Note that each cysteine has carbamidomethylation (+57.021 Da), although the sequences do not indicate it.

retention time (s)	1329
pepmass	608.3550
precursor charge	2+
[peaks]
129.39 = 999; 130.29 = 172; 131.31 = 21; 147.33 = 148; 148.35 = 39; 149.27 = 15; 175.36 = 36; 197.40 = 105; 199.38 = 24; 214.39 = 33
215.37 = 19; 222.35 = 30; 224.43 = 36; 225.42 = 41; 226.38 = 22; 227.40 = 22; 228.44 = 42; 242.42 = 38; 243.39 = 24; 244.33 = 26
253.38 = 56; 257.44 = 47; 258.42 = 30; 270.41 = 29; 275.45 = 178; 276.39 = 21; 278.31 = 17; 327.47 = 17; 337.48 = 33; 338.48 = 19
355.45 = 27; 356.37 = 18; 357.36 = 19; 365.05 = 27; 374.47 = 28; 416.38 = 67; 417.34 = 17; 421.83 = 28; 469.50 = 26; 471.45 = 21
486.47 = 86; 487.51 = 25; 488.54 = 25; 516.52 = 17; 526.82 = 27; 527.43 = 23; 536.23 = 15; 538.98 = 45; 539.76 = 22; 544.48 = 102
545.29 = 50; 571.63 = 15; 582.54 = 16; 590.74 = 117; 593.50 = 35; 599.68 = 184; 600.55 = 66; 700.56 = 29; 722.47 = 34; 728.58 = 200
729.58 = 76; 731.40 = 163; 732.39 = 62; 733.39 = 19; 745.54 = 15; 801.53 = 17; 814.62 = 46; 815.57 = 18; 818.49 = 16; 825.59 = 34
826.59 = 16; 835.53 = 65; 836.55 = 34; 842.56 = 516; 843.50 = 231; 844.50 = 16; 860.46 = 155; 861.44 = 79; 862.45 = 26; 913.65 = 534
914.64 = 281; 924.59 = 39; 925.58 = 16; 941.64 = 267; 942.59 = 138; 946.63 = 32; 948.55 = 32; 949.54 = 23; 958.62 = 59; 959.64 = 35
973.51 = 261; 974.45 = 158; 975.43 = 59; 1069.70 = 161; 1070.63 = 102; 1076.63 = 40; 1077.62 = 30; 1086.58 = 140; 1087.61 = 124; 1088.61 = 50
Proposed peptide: IRSEIENVKK
Estimated confidence: 0.99
Modifications: none; Chemical formula: C52H94N16O17; Explained intensity: 51%; Bond coverage: 6 of 9; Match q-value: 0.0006; Measured neutral mass: 1214.695 Da; Stretches of unproven order: I1-R2, S3-E4, I5-E6
Peak identities:
147.33	y1
275.45	y2
374.47	y3
488.54	y4
946.63	y8
270.41	b2
486.47	b4
728.58	b6
842.56	b7
941.64	b8
1069.70	b9
129.39	y1-H2O
257.44	y2-H2O
253.38	b2-NH3
469.50	b4-NH3
825.59	b7-NH3
924.59	b8-NH3
242.42	a2
913.65	a8
487.51	b4 isotope
729.58	b6 isotope
826.59	b7-NH3 isotope
843.50	b7 isotope
925.58	b8-NH3 isotope
942.59	b8 isotope
1070.63	b9 isotope

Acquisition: The analysed material came from Trypanosoma brucei. Recorded for this sample: strain: procyclic form 29-13; material: mitochondrial extract; extract: streptavidin pulldown of biotinylated proteins; genotype: RESC8-TurboID, RESC14 RNAi. Proteins were proteolysed with trypsin. The measurements used Orbitrap Fusion Lumos as the mass spectrometer and HCD for fragmentation. MS2 resolution: low (0.5 m/z tolerance).